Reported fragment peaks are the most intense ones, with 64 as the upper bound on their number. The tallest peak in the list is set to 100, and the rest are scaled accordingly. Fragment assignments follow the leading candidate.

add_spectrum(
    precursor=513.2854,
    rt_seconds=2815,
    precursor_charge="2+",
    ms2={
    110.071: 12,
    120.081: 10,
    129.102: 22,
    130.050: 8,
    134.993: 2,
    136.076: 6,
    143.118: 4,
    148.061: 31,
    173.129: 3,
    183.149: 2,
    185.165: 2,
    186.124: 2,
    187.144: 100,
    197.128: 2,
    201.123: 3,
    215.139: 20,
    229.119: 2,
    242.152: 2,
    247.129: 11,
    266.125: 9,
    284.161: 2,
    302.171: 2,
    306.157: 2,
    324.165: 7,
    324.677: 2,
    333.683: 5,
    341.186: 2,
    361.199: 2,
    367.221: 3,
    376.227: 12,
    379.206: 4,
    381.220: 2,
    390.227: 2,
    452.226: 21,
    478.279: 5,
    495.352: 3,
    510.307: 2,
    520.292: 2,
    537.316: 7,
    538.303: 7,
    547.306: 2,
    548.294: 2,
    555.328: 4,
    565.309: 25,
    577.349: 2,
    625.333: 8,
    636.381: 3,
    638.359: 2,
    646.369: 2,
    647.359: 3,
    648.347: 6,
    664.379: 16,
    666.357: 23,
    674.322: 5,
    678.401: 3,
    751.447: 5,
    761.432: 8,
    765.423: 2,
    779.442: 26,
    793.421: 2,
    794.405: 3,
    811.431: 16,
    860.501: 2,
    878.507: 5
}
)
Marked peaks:
mz,ion
148.061,y1 +E
247.129,y2 +V
625.333,y5 +HQL
811.431,y7 +SV
215.139,b2 +TL
302.171,b3 +S
538.303,b5 +VH
666.357,b6 +Q
333.683,b6²⁺
779.442,b7 +L
390.227,b7²⁺
878.507,b8 +V
130.050,y1-H2O
229.119,y2-H2O
793.421,y7-H2O
794.405,y7-NH3
197.128,b2-H2O
284.161,b3-H2O
520.292,b5-H2O
648.347,b6-H2O
324.677,b6-H2O²⁺
761.432,b7-H2O
381.220,b7-H2O²⁺
860.501,b8-H2O
187.144,a2
510.307,a5
638.359,a6
751.447,a7
173.129,LS-CO internal
201.123,LS internal
242.152,QL internal
266.125,HQ internal
306.157,SVH-H2O internal
324.165,SVH internal
379.206,HQL internal
452.226,SVHQ internal
478.279,VHQL internal
110.071,immonium H
Call: TLSVHQLVE - near certain
Modifications: none
Calculated mass: 1024.5553 Da
Precursor error: +0.9 ppm
Matched intensity: 72%
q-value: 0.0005
Observed mass: 1024.556 Da
Stretches of unproven order: T1-L2

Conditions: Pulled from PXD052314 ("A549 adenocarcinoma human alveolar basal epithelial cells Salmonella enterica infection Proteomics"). Species in the dataset: Escherichia coli and Homo sapiens. No enzymatic digestion preceded the measurement of these peptides. Fragmentation by HCD; spectra measured on Orbitrap Exploris 480.